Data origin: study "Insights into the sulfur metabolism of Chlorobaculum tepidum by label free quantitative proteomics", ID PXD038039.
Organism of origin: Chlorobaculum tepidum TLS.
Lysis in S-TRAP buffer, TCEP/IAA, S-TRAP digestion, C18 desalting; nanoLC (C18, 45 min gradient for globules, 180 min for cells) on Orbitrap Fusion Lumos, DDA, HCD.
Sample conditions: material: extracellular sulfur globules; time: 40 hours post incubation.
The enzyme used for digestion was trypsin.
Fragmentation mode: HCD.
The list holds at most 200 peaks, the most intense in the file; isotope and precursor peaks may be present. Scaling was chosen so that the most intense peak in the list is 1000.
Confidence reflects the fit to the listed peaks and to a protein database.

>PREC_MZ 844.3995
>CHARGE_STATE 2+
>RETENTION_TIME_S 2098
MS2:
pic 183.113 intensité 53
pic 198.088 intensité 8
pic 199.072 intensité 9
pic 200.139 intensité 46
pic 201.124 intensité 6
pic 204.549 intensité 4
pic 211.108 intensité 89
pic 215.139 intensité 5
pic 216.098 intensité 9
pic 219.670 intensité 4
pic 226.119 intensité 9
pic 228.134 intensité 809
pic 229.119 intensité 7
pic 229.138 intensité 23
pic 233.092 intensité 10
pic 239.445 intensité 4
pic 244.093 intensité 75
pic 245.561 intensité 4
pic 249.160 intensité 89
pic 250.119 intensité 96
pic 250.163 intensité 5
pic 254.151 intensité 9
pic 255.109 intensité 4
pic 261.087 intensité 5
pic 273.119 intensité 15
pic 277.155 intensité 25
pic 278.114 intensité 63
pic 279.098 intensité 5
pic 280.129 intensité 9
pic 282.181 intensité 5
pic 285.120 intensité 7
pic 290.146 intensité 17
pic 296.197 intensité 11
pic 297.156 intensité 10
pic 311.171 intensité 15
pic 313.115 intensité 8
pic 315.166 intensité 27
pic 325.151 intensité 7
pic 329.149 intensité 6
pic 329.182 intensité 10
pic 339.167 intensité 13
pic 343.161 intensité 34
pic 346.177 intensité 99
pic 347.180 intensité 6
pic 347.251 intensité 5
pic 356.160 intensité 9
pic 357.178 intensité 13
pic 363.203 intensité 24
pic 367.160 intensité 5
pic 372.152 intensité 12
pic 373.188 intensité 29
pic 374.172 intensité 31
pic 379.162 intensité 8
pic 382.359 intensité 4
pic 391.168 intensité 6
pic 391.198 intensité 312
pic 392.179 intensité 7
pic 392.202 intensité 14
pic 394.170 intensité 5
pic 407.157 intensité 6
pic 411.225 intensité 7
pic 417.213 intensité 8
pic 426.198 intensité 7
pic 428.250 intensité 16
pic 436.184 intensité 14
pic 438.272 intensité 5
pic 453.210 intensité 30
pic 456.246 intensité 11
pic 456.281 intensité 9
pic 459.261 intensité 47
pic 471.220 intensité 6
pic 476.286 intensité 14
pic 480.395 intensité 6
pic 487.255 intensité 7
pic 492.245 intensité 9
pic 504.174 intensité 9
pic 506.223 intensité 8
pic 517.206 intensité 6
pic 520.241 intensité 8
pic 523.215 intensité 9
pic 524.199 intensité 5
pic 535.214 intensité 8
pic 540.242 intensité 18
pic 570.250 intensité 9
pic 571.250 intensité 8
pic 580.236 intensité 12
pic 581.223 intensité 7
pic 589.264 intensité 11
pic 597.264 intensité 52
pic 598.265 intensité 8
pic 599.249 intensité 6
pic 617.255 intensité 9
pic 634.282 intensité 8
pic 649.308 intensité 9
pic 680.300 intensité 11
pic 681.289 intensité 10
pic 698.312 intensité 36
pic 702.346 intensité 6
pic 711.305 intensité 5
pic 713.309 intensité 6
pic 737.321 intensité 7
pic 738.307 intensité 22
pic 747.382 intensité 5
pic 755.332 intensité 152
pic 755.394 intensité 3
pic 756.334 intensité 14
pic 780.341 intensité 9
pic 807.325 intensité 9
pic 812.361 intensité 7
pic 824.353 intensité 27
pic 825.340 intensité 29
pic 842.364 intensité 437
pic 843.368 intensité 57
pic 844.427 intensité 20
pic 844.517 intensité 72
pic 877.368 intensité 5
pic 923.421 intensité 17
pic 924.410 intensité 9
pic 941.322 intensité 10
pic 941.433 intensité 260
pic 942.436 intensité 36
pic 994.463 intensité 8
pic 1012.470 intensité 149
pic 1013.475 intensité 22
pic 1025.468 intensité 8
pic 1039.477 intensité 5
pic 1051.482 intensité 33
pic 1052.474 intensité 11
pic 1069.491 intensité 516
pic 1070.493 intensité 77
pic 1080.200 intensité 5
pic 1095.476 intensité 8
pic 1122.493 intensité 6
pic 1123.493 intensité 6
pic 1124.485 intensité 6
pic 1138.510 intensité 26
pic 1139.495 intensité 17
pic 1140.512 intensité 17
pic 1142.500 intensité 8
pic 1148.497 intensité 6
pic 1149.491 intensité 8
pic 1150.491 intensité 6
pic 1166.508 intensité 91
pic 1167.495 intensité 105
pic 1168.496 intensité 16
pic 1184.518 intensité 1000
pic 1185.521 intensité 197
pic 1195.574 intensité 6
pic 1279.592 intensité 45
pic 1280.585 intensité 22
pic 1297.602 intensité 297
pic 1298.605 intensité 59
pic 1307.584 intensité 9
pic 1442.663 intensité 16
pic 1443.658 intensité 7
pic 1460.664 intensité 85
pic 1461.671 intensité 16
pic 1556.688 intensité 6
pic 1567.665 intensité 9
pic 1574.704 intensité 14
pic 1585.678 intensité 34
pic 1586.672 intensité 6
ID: INYLN[Deamidated]GAVSGTGSYDR - 99%
Modifications: deamidation on N5
Elemental formula: C72H110N20O27
Monoisotopic mass: 1686.7849 Da
Precursor error: -0.3 ppm
Intensity explained: 86%
Backbone bonds with an ion: 14 of 15
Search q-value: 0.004
Protein: Amine oxidase domain-containing protein (CT1357, Q8KCQ6)
Location: 240-255
Taxon: Chlorobaculum tepidum
Neutral mass: 1686.784 Da
Residues whose order the peaks leave open: D15-R16
Fragment assignments:
mz,ion
198.088,int. GTG-H2O
200.139,a2
201.124,int. LN[Deamidated]-CO
211.108,b2-NH3
216.098,int. GTG
228.134,b2
229.119,int. LN[Deamidated]
229.138,b2 isotope
244.093,int. N[Deamidated]GA
249.160,int. YL-CO
250.119,int. NY-CO
250.163,int. YL-CO isotope
273.119,y2-NH3
277.155,int. YL
278.114,int. NY
279.098,int. YD
290.146,y2
315.166,int. GAVS
343.161,int. N[Deamidated]GAV
357.178,int. LN[Deamidated]GA
363.203,a3
373.188,b3-H2O
374.172,b3-NH3
391.198,b3
392.179,int. YLN[Deamidated]
392.202,b3 isotope
436.184,y3-NH3
453.210,y3
471.220,y9++
487.255,b4-NH3
506.223,int. NYLN[Deamidated]
523.215,y4-NH3
540.242,y4
580.236,y5-NH3
597.264,y5
598.265,y5 isotope
649.308,y13++
680.300,y6-H2O
681.289,y6-NH3
698.312,y6
737.321,y7-H2O
738.307,y7-NH3
755.332,y7
756.334,y7 isotope
824.353,y8-H2O
825.340,y8-NH3
842.364,y8
843.368,y8 isotope
923.421,y9-H2O
924.410,y9-NH3
941.433,y9
942.436,y9 isotope
994.463,y10-H2O
1012.470,y10
1013.475,y10 isotope
1051.482,y11-H2O
1069.491,y11
1070.493,y11 isotope
1166.508,y12-H2O
1167.495,y12-NH3
1168.496,y12-NH3 isotope
1184.518,y12
1185.521,y12 isotope
1279.592,y13-H2O
1280.585,y13-H2O isotope
1297.602,y13
1298.605,y13 isotope
1442.663,y14-H2O
1443.658,y14-H2O isotope
1460.664,y14
1461.671,y14 isotope
1556.688,y15-H2O
1574.704,y15